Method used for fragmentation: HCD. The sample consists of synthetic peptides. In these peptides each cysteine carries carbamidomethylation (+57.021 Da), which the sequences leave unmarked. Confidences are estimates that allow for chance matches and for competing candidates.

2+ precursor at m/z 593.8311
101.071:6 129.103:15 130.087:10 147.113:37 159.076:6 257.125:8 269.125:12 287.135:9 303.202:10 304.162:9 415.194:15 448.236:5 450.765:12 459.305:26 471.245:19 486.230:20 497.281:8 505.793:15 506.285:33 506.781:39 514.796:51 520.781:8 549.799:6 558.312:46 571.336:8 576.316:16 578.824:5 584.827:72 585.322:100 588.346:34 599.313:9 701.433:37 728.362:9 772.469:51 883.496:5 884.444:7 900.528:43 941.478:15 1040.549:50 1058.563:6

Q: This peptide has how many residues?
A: 11 residues long.

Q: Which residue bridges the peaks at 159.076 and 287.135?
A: With a residue mass of 128.059, glutamine (Q) matches the gap of 128.059.

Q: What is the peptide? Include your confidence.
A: {"ASQQAIERGVK": "99%"}

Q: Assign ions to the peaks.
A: 585.322 [precursor-NH3 2+], 584.827 [precursor-H2O 2+], 514.796 [y9 2+], 772.469 [y7], 1040.549 [b10], 558.312 [y10 2+], 900.528 [y8], 506.781 [y9-NH3 2+ isotope], 147.113 [y1], 701.433 [y6], 588.346 [y5], 506.285 [y9-NH3 2+], 459.305 [y4], 486.230 [b5], 471.245 [b9 2+], 505.793 [y9-H2O 2+], 415.194 [b4], 129.103 [y1-H2O], 941.478 [b9], 269.125 [b3-H2O], 450.765 [y8 2+], 130.087 [y1-NH3], 303.202 [y3], 287.135 [b3], 599.313 [b6], 728.362 [b7], 257.125 [int. QQ], 520.781 [b10 2+], 549.799 [y10-NH3 2+], 159.076 [b2], 101.071 [Q immonium], 883.496 [y8-NH3]

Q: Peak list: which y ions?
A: y1, y3, y4, y5, y6, y7, y8, y9 and y10.

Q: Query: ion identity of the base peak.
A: The peak at m/z 585.322 belongs to precursor-NH3 2+, i.e. the whole peptide after loss of ammonia.

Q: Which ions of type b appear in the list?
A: b2, b3, b4, b5, b6, b7, b9 and b10.

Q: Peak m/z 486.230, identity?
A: The peak at m/z 486.230 is assigned to b5, which represents the first 5 residues (ASQQA), charge 1+.